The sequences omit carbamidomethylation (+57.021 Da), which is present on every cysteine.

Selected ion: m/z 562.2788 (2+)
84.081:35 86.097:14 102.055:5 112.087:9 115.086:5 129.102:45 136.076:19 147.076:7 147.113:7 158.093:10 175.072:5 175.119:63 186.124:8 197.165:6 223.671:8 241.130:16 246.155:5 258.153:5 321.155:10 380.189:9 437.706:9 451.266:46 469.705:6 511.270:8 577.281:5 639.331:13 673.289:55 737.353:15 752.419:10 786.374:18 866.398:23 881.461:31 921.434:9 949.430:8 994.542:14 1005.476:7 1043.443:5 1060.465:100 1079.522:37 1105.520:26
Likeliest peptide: TREGNDLYR
Assignment confidence: firm
Also possible: n/a
Mods: none
Precursor error: +1.1 ppm
Intensity explained: 45%
Cleavages seen: 5 of 8
Precursor neutral mass: 1122.543 Da
Residues the ladder does not order: T1-R2, G4-D6
Peaks accounted for:
84.081 35 ?
86.097 14 Imm-L/I
102.055 5 Imm-E
112.087 9 Imm-R-NH3
115.086 5 ?
129.102 45 ?
136.076 19 Imm-Y
147.076 7 ?
147.113 7 ?
158.093 10 y1-NH3
175.072 5 ?
175.119 63 y1
186.124 8 ?
197.165 6 ?
223.671 8 ?
241.130 16 b2-NH3
246.155 5 ?
258.153 5 b2
321.155 10 y2-NH3
380.189 9 ?
437.706 9 ?
451.266 46 y3
469.705 6 ?
511.270 8 ?
577.281 5 ?
639.331 13 ?
673.289 55 b6
737.353 15 y6
752.419 10 ?
786.374 18 b7
866.398 23 y7
881.461 31 ?
921.434 9 a8
949.430 8 b8
994.542 14 ?
1005.476 7 y8-NH3
1043.443 5 ?
1060.465 100 ?
1079.522 37 ?
1105.520 26 ?

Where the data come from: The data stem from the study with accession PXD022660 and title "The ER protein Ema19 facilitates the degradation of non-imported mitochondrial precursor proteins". The study covers Chlamydomonas reinhardtii and Saccharomyces cerevisiae. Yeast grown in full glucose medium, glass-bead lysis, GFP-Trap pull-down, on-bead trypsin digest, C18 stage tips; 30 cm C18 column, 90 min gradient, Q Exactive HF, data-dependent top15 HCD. Sample details: material: cell lysate; medium: full medium with 2% glucose; extract: GFP-Trap co-immunoprecipitation, on-bead tryptic digest. Protein cleavage by trypsin. MS used: Q Exactive HF. The software merged each recognised isotope cluster into one peak at charge 1.